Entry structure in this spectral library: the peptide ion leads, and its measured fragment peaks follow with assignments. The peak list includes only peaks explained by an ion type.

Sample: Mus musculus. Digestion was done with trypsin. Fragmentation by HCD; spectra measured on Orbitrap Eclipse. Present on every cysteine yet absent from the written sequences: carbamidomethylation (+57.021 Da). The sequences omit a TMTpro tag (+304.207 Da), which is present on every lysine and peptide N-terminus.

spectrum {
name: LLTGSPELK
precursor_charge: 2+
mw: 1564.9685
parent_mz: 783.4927
> 790.500 = 999 "y4"
> 418.299 = 928 "b1"
> 451.320 = 715 "y1"
> 776.484 = 584 "b5"
> 531.383 = 498 "b2"
> 1148.686 = 469 "y8"
> 1035.602 = 425 "y7"
> 934.554 = 421 "y6"
> 305.215 = 360 "cleaved tag"
> 1002.580 = 337 "b7"
> 390.304 = 316 "a1"
> 564.404 = 313 "y2"
> 632.431 = 301 "b3"
> 689.453 = 223 "b4"
> 1115.665 = 223 "b8"
> 877.532 = 208 "y5"
> 748.490 = 180 "a5"
> 774.487 = 126 "parent-H2O++"
> 758.474 = 92 "b5-H2O"
}
Confidence in the match: 0.99

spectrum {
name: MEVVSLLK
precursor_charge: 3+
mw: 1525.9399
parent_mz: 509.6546
> 664.366 = 999 "b3"
> 451.320 = 989 "y1"
> 565.297 = 805 "b2"
> 564.404 = 736 "y2"
> 832.456 = 622 "b5-H2O"
> 850.466 = 332 "b5"
> 763.434 = 301 "b4"
> 764.520 = 201 "y4"
> 436.255 = 134 "b1"
> 636.371 = 114 "a3"
> 173.128 = 113 "internal SL-CO"
> 677.488 = 97 "y3"
> 945.540 = 76 "b6-H2O"
> 305.214 = 66 "cleaved tag"
> 169.097 = 54 "internal VS-H2O"
> 201.123 = 53 "internal SL"
> 963.549 = 42 "b6"
> 537.303 = 41 "a2"
> 646.355 = 40 "b3-H2O"
> 187.108 = 25 "internal VS"
> 863.588 = 22 "y5"
}
Confidence in the match: 0.99

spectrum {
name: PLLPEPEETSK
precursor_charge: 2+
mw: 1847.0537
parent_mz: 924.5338
> 1220.633 = 999 "y8"
> 515.352 = 996 "b2"
> 628.436 = 785 "b3"
> 994.538 = 726 "y6"
> 487.357 = 363 "a2"
> 600.441 = 256 "a3"
> 305.215 = 231 "cleaved tag"
> 854.530 = 228 "b5"
> 451.320 = 195 "y1"
> 538.352 = 167 "y2"
> 639.400 = 126 "y3"
> 1333.718 = 108 "y9"
> 768.443 = 107 "y4"
> 1202.623 = 85 "y8-H2O"
> 1123.580 = 61 "y7"
> 497.774 = 56 "y6++"
> 976.528 = 45 "y6-H2O"
> 951.583 = 36 "b6"
}
Confidence in the match: 0.99